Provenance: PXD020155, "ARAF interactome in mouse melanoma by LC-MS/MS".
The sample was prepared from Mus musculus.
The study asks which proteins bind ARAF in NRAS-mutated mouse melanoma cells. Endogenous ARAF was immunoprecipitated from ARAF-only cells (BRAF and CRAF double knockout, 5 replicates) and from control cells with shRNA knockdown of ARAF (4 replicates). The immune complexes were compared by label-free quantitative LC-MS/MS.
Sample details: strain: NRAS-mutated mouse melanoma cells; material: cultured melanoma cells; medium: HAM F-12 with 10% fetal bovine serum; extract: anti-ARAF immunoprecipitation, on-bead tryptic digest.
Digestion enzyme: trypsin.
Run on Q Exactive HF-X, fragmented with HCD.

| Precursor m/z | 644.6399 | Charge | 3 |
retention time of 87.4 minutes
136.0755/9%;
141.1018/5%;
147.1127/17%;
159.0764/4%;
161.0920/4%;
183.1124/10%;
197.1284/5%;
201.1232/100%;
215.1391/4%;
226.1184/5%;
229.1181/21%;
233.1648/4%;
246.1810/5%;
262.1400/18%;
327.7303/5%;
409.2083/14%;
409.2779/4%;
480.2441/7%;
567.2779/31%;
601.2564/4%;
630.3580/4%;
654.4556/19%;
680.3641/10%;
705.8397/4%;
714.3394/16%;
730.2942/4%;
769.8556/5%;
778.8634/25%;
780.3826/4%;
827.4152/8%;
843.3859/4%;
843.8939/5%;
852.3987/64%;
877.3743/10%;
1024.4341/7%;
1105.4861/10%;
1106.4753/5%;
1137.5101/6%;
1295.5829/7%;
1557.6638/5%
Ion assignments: y1 147.1127, internal SA 159.0764, a2 201.1232, b2 229.1181, y2 262.1400, y3 409.2083, y4 480.2441, y5 567.2779, y6 680.3641, y12^2 714.3394, y13-H2O^2 769.8556, y13^2 778.8634, y14-H2O^2 843.3859, y14-NH3^2 843.8939, y14^2 852.3987, b9 1105.4861
Best hit: DLFEERGEEFLSAFDK, 99%
Calculated mass: 1930.8949 Da
Precursor error: +1.6 ppm
Explained intensity: 71%
Cleavages seen: 10 of 15
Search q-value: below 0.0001
Species: Mus musculus